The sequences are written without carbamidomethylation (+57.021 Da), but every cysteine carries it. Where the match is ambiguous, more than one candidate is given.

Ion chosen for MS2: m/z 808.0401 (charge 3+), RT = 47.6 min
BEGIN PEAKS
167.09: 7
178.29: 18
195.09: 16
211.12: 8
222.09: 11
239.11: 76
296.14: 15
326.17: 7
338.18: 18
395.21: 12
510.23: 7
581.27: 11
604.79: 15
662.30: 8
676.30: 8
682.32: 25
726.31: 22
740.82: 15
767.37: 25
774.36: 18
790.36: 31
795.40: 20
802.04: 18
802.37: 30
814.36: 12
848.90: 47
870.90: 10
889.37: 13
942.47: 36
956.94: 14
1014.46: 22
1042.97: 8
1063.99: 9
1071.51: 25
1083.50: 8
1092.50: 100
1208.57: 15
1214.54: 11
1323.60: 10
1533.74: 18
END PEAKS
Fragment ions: int. HG-CO at 167.09, int. HG at 195.09, a2 at 211.12, b2 at 239.11, b3 at 296.14, int. PLD at 326.17, y2 at 338.18, b4 at 395.21, b5 at 510.23, y5 at 581.27, y10++ at 604.79, y11++ at 662.30, b12++ at 676.30, y6 at 682.32, b7 at 726.31, b13++ at 740.82, y13++ at 767.37, y20+++ at 774.36, y7 at 795.40, precursor-H2O+++ at 802.04, precursor-NH3+++ at 802.37, b14++ at 814.36, y14++ at 848.90, b15++ at 870.90, b8 at 889.37, y8 at 942.47, y16++ at 956.94, y17++ at 1014.46, b19++ at 1042.97, y18++ at 1063.99, y9 at 1071.51, y19-H2O++ at 1083.50, y19++ at 1092.50, y10 at 1208.57, b11 at 1214.54, y11 at 1323.60, y13 at 1533.74
Proposed sequence: THGVDTDYPLDHEFITGGEYR (confidence 0.99)
PTMs: none | Theoretical neutral mass: 2421.0873 Da | Share of listed intensity explained: 92% | Bonds covered: 15 of 20 | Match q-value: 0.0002 | From protein: DNA gyrase subunit B (gyrB, P0AES7) | Precursor neutral mass: 2421.098 Da | Residues the ladder does not order: T6-D7, P9-L10, G17-E19, Y20-R21

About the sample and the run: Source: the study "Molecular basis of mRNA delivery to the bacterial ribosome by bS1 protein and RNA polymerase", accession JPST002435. Sample origin: Escherichia coli. Recorded for this sample: fraction: peptide SEC fraction 8. The protease used was trypsin. Data were collected with HCD fragmentation on Orbitrap Fusion Lumos.